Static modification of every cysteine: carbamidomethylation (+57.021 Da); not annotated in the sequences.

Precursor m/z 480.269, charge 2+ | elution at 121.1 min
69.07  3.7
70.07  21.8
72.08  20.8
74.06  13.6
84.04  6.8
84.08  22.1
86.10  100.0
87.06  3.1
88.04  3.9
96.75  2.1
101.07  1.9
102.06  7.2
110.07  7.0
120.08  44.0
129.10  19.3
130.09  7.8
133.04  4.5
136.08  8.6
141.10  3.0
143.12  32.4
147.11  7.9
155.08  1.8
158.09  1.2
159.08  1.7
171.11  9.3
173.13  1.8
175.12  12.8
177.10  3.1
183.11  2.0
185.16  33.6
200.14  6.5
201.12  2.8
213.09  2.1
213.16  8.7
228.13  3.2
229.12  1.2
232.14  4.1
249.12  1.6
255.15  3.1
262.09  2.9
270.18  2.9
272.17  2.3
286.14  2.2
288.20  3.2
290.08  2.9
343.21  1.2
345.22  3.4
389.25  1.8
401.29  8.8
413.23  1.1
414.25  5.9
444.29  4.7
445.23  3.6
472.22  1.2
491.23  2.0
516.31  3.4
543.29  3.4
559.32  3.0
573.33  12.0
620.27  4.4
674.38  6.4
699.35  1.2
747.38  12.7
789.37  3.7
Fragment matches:
175.12: y1
272.17: y2
343.21: y3
414.25: y4
543.29: y5
747.38: y7
213.16: b2
270.18: b3
158.09: y1-NH3
255.15: y2-NH3
185.16: a2
70.07: P immonium
72.08: V immonium
84.04: E-H2O immonium
86.10: L/I immonium
102.06: E immonium
120.08: F immonium
Peptide: IVGFEAAPR (very strong, 99%)
PTMs: none
Calculated monoisotopic mass: 958.5236 Da
Intensity explained: 53%
Backbone bonds with an ion: 7 of 8
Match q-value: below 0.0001
Protein match: Transmembrane 9 superfamily member (TRIADDRAFT_27647, B3S1C0)
Precursor neutral mass: 958.523 Da
Residues the ladder does not order: I1-V2
Apparently also in the isolation window: GLDDDVIGR (2+), giving b2 171.11, y2 232.14, b3 286.14, y3 345.22, y4 444.29, y5 559.32, y7 789.37

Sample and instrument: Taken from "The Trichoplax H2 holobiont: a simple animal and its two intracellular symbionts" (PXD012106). organism=Trichoplax sp. H2. Sample details: material: whole animals. Enzyme used for proteolysis: trypsin. The peptide ions were fragmented by HCD; the mass spectrometer was Q Exactive.